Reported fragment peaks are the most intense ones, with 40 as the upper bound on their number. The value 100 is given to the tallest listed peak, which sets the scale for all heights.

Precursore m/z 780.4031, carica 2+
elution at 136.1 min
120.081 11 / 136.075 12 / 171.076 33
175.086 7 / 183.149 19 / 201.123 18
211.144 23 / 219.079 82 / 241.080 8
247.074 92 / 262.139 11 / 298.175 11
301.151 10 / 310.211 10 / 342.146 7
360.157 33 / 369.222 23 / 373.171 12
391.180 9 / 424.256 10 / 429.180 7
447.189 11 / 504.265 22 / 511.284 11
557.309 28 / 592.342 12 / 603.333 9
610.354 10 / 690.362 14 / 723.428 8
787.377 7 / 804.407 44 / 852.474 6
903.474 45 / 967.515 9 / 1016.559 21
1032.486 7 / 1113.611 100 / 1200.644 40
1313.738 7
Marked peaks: 262.139 (y2 +DK), 391.180 (y3 +E), 504.265 (y4 +I), 603.333 (y5 +V), 690.362 (y6 +S), 804.407 (y7 +N), 903.474 (y8 +V), 1016.559 (y9 +L), 1113.611 (y10 +P), 557.309 (y10++), 1200.644 (y11 +S), 1313.738 (y12 +L), 247.074 (b2 +DM), 360.157 (b3 +L), 447.189 (b4 +S), 373.171 (y3-H2O), 787.377 (y7-NH3), 342.146 (b3-H2O), 429.180 (b4-H2O), 219.079 (a2), 183.149 (PL-CO internal), 201.123 (LS internal), 211.144 (PL internal), 298.175 (LSP internal), 301.151 (VNS internal), 310.211 (PLV internal), 424.256 (PLVN internal), 511.284 (PLVNS internal), 610.354 (PLVNSV internal)
Candidate sequences:
#1 DMLSPLVNSVIEDK | very strong, 99%
Modifications: none; Chemical formula: C67H114N16O24S; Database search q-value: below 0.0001; Source protein: Ras GTPase-activating-like protein IQGAP1,Ras GTPase-activating-like protein IQGAP3,Ras GTPase-activating-like protein IQGAP2 (MEDL_30399, A0A8S3S8P5); Protein's organism: Mytilus edulis; Residues whose order the peaks leave open: D1-M2, D13-K14

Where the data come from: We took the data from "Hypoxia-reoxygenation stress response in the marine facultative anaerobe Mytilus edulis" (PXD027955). The sample is from Mytilus edulis. The sample: material: digestive gland mitochondria; extract: phosphoprotein enrichment; treatment: hypoxia-reoxygenation (10 min anoxia, 15 min reoxygenation). Digestion was done with trypsin. Spectra from Q Exactive.